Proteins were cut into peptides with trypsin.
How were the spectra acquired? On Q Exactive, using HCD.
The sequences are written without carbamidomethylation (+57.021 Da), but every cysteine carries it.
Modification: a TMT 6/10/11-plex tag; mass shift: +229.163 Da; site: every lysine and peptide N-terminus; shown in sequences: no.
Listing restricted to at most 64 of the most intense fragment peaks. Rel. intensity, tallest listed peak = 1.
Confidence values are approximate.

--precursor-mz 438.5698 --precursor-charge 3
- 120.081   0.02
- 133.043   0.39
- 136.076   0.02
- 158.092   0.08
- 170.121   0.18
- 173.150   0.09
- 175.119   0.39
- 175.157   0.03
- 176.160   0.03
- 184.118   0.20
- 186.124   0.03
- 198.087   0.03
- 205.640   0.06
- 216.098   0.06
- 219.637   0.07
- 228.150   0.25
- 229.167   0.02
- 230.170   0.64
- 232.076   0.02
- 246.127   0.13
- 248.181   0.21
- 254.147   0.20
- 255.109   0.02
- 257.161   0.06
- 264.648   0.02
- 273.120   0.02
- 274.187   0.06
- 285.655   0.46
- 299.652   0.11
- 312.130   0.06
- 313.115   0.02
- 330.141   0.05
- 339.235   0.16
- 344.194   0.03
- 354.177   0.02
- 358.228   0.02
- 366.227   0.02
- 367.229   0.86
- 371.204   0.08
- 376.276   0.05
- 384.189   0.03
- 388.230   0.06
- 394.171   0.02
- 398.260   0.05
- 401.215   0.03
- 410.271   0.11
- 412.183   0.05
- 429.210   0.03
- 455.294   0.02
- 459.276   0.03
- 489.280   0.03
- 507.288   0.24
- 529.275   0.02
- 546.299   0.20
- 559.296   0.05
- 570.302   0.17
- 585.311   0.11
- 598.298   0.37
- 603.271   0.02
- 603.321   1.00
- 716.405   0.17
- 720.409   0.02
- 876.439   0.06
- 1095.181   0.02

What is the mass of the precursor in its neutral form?
1312.688 Da, from (m/z − 1.00728) × 3.

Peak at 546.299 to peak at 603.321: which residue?
The residue matching the gap of 57.022 is glycine (G), residue mass 57.021.

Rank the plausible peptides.
HACIGGTNVR
Confidence: 99%

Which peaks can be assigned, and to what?
133.043	imm C(cam)
158.092	y(1)-NH3
175.119	y(1)
184.118	b(1)^2
198.087	internal-TN-H2O
216.098	internal-TN
219.637	b(2)^2
230.170	tag ion
232.076	internal-AC
255.109	internal-GTN-H2O
257.161	y(2)-NH3
264.648	y(5)-H2O^2
273.120	internal-GTN
274.187	y(2)
299.652	b(3)^2
330.141	internal-GGTN
339.235	a(1)
367.229	b(1)
371.204	y(3)-NH3
388.230	y(3)
410.271	a(2)
489.280	y(4)
529.275	y(5)-NH3
546.299	y(5)
585.311	y(6)-H2O
598.298	b(3)
603.321	y(6)
716.405	y(7)
876.439	y(8)

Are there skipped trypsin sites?
Count: 0.

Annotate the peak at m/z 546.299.
m/z 546.299 is labelled y(5), which refers to the last 5 residues (GTNVR), charge 1+.